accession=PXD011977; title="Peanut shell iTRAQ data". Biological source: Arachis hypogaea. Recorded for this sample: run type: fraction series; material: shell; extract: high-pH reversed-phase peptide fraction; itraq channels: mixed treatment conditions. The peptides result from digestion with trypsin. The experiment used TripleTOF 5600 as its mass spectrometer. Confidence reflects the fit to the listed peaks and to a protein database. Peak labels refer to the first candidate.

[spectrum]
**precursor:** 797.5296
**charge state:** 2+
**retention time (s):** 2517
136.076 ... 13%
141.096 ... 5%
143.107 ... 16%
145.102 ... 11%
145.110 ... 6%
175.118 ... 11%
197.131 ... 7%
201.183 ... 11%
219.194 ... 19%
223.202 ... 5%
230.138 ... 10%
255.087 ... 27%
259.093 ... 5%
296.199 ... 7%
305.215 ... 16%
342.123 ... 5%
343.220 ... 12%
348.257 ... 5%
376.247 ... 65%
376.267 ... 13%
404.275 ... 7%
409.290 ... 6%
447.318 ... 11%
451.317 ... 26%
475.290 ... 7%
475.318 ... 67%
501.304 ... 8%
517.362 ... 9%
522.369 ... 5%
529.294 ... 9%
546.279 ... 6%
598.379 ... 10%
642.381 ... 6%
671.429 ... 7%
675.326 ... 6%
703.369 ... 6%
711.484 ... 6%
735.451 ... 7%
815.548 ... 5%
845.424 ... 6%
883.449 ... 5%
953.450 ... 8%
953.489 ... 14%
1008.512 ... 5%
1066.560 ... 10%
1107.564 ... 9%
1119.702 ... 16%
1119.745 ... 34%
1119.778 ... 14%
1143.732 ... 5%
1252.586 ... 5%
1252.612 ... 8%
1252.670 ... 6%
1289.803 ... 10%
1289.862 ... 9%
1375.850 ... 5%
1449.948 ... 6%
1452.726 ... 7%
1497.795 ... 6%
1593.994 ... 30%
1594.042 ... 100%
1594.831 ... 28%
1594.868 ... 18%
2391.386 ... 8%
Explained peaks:
mz,ion
1594.042,precursor
475.318,b2
376.247,b1
1119.745,y7
451.317,y1
447.318,a2
598.379,y2
671.429,b4
404.275,y4-NH3²⁺
711.484,y3
348.257,a1
1143.732,b8
First choice: [iTRAQ8plex]-AVPVVLLFK[iTRAQ8plex]
Conf.: very strong
Competing matches: none close
Chemical formula: C64[13C]14H132N16[15N]2O16
Order not shown by the fragments: P3-V4, V5-L6